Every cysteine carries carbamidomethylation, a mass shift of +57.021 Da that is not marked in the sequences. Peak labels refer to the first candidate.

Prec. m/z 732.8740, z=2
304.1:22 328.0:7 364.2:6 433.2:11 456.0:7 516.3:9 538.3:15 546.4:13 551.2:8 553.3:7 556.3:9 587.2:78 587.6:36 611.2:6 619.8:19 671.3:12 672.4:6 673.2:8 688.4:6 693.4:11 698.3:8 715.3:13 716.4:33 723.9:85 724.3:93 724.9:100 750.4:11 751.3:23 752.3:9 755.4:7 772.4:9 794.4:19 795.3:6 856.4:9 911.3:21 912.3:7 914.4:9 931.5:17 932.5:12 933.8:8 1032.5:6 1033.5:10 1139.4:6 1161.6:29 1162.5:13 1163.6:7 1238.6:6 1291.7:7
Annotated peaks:
* 304.1 = y2 +ER
* 433.2 = y3 +E
* 546.4 = y4 +I
* 693.4 = y5 +F
* 794.4 = y6 +T
* 931.5 = y7 +H
* 551.2 = y9 2+ +GL
* 587.2 = y10 2+ +A
* 364.2 = b3 +YEA
* 671.3 = b6 +GLH
* 772.4 = b7 +T
* 1032.5 = b9 +FI
* 1161.6 = b10 +E
* 914.4 = y7-NH3
* 516.3 = b5-H2O
* 755.4 = b7-NH3
* 724.3 = precursor-H2O 2+
* 672.4 = b6 M+1
* 795.3 = y6 M+1
* 932.5 = y7 M+1
* 1162.5 = b10 M+1
Best hit: YEAGLHTFIEER 0.99
Molecular formula: C66H97N17O21 | Calculated mass: 1463.7045 Da | Precursor mass error: +19.8 ppm | Matched intensity: 45% | Backbone bonds with an ion: 8 of 11 | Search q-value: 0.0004 | Taxon: Desulfococcus multivorans

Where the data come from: The sample material stems from Desulfococcus multivorans DSM 2059. Sample conditions: strain: 1be1 (DSM 2059); material: cells; extract: whole-cell lysate, tryptic digest (soluble proteins, shotgun). The peptides result from digestion with trypsin. The mass spectrometer was Bruker Daltonics amaZon series. Fragments were measured at unit resolution, so match them within 0.5 m/z.